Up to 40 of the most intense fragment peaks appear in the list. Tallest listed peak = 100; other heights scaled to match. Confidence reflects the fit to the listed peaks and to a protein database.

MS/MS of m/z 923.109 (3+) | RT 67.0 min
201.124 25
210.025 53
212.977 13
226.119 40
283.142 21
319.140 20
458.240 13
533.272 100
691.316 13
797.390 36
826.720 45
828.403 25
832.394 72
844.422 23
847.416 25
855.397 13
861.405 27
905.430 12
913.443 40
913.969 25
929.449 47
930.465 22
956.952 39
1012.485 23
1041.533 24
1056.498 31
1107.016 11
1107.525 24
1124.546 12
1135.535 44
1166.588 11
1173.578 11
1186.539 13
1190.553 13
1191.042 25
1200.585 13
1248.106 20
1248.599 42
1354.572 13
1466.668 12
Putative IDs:
1. ALSPQGTAQGELFLDDGHTFNYQTR as its M+1 isotope (confidence 90%)
Theoretical neutral mass: 2765.3045 Da | Share of listed intensity explained: 43% | Bond coverage: 9 of 24 | Source protein: Neutral alpha-glucosidase AB (GANAB, Q14697) | Position in protein: 833-857 | Residues the ladder does not order: A1-L2, P4-Q5, A8-Q9, G10-F13, L14-H18, F20-R25
Peak annotations:
- 283.142: int. PQG
- 828.403: y6
- 832.394: y22^3
- 855.397: y14-NH3^2
- 861.405: y23^3
- 929.449: y7
- 956.952: y16^2
- 1056.498: y18^2
- 1107.016: y19^2
- 1107.525: y19^2+i
- 1135.535: y20^2
- 1190.553: y21-H2O^2
- 1191.042: y21-NH3^2
- 1248.106: y22^2
- 1248.599: y22^2+i
- 1466.668: y12

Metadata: The origin of the sample is Homo sapiens. Sample conditions: material: lung tissue; clinical group: lung adenocarcinoma tumor; method: nanoLC-MS/MS, Q Exactive Plus, data-dependent, label-free. MS2 fragmentation method: HCD.